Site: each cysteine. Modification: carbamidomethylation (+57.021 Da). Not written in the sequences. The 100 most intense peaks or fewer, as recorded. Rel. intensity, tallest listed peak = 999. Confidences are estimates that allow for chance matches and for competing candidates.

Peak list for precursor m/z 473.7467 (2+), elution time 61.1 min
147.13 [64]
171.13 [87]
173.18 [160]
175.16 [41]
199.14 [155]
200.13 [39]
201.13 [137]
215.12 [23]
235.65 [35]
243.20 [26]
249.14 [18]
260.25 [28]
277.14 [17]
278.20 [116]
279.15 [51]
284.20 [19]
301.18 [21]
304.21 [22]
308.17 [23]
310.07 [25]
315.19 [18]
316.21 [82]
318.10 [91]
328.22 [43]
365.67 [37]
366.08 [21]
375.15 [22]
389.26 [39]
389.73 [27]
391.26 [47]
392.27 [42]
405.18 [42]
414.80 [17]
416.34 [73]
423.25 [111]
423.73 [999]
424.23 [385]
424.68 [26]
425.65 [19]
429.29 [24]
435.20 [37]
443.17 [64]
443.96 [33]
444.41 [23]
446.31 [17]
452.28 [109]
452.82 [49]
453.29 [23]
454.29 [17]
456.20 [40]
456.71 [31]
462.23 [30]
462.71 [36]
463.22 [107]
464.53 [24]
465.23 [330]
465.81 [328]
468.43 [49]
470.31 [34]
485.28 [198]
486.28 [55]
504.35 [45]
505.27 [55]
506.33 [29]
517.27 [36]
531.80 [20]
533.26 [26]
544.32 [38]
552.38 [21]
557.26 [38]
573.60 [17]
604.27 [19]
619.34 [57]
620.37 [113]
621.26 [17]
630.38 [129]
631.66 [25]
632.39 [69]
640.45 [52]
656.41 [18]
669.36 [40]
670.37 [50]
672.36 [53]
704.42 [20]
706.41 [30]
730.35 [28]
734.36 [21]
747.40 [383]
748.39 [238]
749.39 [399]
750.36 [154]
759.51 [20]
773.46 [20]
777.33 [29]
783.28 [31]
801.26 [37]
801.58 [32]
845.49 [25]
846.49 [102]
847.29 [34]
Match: TPEDILMK (confident, 99%)
Modified residues: none; Calculated monoisotopic mass: 945.4841 Da; Precursor mass error: -5.6 ppm; Intensity explained: 16%; Backbone bonds with an ion: 7 of 7; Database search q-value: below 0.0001; Species: Prymnesium parvum; Order not fixed by the main ion series: none
Peak assignments:
465.23 → p-H2O++
199.14 → b2
278.20 → y2
423.25 → y7++
171.13 → a2
147.13 → y1
443.17 → b4
619.34 → y5
391.26 → y3
504.35 → y4
328.22 → b3
669.36 → b6
845.49 → y7

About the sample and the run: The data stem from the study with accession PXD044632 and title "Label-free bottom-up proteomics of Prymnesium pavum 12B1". The sample was sourced from Prymnesium parvum. Sample details: strain: 12B1; material: lyophilized cell pellet; extract: tryptic peptides (urea/SDS lysate). The digest was prepared with trypsin. Note that the data were acquired on Orbitrap Fusion with CID fragmentation. Fragment tolerance: 0.5 m/z.